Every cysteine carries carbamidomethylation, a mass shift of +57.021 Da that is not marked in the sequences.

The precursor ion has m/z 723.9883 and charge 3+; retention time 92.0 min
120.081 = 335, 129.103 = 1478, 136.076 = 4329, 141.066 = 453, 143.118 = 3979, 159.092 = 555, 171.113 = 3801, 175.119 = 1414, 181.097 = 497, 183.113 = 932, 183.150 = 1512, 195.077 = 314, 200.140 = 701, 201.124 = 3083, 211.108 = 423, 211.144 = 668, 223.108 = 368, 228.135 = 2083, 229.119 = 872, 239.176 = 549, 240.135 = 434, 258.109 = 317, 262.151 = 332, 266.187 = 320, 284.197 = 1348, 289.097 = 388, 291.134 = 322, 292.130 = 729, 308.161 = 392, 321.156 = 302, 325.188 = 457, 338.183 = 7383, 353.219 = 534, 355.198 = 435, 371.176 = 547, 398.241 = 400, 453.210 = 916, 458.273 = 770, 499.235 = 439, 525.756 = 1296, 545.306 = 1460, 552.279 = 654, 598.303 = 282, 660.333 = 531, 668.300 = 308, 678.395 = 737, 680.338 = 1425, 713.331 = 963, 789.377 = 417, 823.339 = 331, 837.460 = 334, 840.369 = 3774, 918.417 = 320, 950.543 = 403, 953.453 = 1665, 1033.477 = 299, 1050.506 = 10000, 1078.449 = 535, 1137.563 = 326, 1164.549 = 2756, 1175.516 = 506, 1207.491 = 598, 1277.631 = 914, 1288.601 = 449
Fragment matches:
- 175.119: y1 +R
- 262.151: y2 +S
- 458.273: y4 +PV
- 545.306: y5 +S
- 660.333: y6 +D
- 789.377: y7 +E
- 918.417: y8 +E
- 1078.449: y9 +C
- 1207.491: y10 +E
- 668.300: y11^2 +K
- 229.119: b2 +DL
- 211.108: b2-H2O
- 201.124: a2
- 136.076: Y immonium
- 159.092: W immonium
What it could be: {"DLYQEWKECEEDSPVSR": 0.99}
Modifications: only the fixed ones
Chemical formula: C92H136N24O35S
Precursor error: +5.1 ppm
Protein's organism: Mus musculus
Precursor neutral mass: 2168.943 Da
Stretches of unproven order: D1-L2, Y3-W6, P14-V15
Probably mixed in: AVLNPLCQVDYR (2+), giving b2 171.113, b3 284.197, y2 338.183, b4 398.241, y3 453.210, y4 552.279, y5 680.338, y6 840.369, y7 953.453, y8 1050.506, y9 1164.549, y10 1277.631

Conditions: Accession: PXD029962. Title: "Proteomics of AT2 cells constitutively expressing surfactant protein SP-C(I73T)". Source species: Mus musculus. Experimental condition: strain: C57BL/6J; material: isolated lung alveolar type 2 cells; genotype: Sftpc I73T knock-in (I73T/CreERT). Proteolysis: trypsin. The peptide ions were fragmented by HCD; the mass spectrometer was Q Exactive HF.